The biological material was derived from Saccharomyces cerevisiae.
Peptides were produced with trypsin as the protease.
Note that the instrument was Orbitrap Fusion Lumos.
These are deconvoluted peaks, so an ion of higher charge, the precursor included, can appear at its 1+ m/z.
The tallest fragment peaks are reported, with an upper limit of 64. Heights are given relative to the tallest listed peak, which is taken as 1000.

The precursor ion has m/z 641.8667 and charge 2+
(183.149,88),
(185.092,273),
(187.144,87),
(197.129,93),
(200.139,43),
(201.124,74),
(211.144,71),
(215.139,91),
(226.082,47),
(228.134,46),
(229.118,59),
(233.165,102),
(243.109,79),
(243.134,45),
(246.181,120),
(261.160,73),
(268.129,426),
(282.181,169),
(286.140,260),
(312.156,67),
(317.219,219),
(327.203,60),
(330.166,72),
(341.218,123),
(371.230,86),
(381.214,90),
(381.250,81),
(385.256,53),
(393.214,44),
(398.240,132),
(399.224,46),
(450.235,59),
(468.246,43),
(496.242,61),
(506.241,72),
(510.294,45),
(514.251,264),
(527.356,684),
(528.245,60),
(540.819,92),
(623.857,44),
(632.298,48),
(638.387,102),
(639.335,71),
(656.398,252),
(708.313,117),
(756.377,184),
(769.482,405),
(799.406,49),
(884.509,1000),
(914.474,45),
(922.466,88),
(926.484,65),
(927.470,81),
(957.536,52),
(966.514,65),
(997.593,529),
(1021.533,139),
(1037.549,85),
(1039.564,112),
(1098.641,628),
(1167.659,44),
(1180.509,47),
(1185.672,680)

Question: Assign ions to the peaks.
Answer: {"246.181": "y2 +VK", "317.219": "y3 +A", "527.356": "y5 +PI", "656.398": "y6 +E", "769.482": "y7 +I", "884.509": "y8 +D", "997.593": "y9 +L", "1098.641": "y10 +T", "1185.672": "y11 +S", "185.092": "b2 +PS", "286.140": "b3 +T", "399.224": "b4 +L", "514.251": "b5 +D", "756.377": "b7 +IE", "966.514": "b9 +PI", "1037.549": "b10 +A", "638.387": "y6-H2O", "540.819": "y10-H2O^2", "1167.659": "y11-H2O", "268.129": "b3-H2O", "381.214": "b4-H2O", "496.242": "b5-H2O", "371.230": "a4", "183.149": "internal PI-CO", "187.144": "internal TL-CO", "197.129": "internal TL-H2O", "201.124": "internal LD-CO", "211.144": "internal PI", "215.139": "internal TL", "229.118": "internal LD", "243.134": "internal IE", "282.181": "internal PIA", "312.156": "internal TLD-H2O", "330.166": "internal TLD", "381.250": "internal PIAV"}

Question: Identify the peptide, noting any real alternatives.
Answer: PSTLDIEPIAVK - secure, 99%